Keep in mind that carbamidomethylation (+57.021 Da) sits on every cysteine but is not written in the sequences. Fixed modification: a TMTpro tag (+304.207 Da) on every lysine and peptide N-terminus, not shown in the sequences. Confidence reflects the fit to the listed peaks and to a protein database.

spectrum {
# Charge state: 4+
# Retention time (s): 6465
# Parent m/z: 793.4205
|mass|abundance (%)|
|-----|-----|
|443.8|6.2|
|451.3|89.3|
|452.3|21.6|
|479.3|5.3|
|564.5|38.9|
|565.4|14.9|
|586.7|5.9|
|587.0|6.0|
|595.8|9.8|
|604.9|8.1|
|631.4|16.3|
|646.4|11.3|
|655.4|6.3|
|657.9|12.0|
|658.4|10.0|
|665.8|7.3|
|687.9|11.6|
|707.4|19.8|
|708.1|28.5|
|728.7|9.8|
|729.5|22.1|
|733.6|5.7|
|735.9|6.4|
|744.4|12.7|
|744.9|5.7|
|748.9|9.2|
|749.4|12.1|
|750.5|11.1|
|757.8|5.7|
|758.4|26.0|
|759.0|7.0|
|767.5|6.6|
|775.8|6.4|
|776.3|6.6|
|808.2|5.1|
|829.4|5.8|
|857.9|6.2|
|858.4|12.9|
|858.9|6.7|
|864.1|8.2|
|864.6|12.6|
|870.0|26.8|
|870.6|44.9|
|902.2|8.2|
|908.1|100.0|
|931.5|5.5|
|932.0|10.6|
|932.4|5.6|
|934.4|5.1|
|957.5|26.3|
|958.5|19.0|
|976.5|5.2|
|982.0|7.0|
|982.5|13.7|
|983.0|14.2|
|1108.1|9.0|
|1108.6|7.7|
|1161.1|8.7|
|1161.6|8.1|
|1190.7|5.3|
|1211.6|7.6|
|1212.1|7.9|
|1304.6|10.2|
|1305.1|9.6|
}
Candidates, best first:
1) DFTFAAPLFVTAEFTNNETGEIK (prob. 90%)
Mods: only the fixed ones; Formula: C134[13C]14H222N28[15N]4O44; Mass error: +1.9 ppm; Explained intensity: 38%; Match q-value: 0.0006; Protein: DNA-directed RNA polymerase subunit beta (rpoB, A0A291QE99); Position in protein: 114-136; Order not fixed by the main ion series: D1-A6, P7-T11, A12-E13, N16-E21
Explained peaks:
* 451.3 = y1
* 870.6 = y13-H2O²⁺
* 564.5 = y2
* 957.5 = b6
* 758.4 = b11²⁺
* 452.3 = y1 13C
* 958.5 = b6 13C
* 565.4 = y2 13C
* 982.5 = b15²⁺
* 932.0 = b14²⁺
* 748.9 = b11-H2O²⁺
* 604.9 = y8²⁺
* 655.4 = y9²⁺
* 857.9 = b13²⁺
* 1190.7 = y8-H2O

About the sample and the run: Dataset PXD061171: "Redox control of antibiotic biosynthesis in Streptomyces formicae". The material is from Streptomyces formicae. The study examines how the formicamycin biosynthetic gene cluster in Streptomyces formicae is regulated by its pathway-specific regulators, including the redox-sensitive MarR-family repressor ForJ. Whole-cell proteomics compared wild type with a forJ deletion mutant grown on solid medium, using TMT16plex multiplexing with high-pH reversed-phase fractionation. Recorded for this sample: material: whole-cell biomass; medium: SFM agar; time: 5 days growth. Protein digestion was performed with trypsin. Mass spectrometer: Orbitrap Eclipse. Fragmentation method: CID. Low-resolution MS/MS; allow 0.5 m/z on fragment masses.